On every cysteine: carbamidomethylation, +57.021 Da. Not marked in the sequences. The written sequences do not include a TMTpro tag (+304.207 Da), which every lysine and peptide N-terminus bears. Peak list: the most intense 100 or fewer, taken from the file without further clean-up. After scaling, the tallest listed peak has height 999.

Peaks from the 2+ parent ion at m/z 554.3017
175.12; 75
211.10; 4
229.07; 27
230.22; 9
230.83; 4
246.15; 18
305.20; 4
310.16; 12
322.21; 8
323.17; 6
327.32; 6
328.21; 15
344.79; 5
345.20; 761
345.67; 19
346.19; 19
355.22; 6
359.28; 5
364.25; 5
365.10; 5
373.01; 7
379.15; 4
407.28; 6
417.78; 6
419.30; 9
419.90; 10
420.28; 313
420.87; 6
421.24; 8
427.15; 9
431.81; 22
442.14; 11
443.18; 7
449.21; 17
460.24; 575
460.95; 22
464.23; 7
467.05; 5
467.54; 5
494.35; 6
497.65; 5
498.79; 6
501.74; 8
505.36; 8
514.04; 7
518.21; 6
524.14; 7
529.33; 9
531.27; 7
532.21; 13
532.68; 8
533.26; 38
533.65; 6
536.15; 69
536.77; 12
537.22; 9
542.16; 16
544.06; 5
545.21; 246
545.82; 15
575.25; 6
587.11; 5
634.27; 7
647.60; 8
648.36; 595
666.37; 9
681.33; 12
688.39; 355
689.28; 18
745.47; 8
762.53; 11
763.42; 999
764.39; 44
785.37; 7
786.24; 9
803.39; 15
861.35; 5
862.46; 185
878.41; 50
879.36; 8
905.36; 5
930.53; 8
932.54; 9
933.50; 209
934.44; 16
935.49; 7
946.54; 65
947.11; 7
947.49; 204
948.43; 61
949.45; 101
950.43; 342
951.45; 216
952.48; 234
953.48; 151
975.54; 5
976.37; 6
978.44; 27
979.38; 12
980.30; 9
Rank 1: DLDDVAR
Estimated probability: 0.99
Chemical formula: C40[13C]7H79N11[15N]2O17
Monoisotopic mass: 1106.5892 Da
Precursor error: -0.4 ppm
Explained intensity: 67%
Cleavages seen: 6 of 6
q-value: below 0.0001
Organism: Streptomyces formicae
Order not shown by the fragments: none
Fragment assignments: 175.12 = y1, 229.07 = y2-17, 345.20 = y3, 420.28 = b1, 460.24 = y4, 533.26 = b2, 545.21 = prec-18^2, 648.36 = b3, 688.39 = y6, 689.28 = y6 iso1, 763.42 = b4, 764.39 = b4 iso1, 862.46 = b5, 933.50 = b6, 934.44 = b6 iso1

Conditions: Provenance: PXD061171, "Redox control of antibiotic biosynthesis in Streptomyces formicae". The sample was taken from Streptomyces formicae. Conditions of this sample: material: whole-cell biomass; medium: SFM agar; time: 5 days growth. Proteins were cut into peptides with trypsin. The peptide ions were fragmented by CID; the mass spectrometer was Orbitrap Eclipse. The fragment scans are low resolution (about ±0.5 m/z).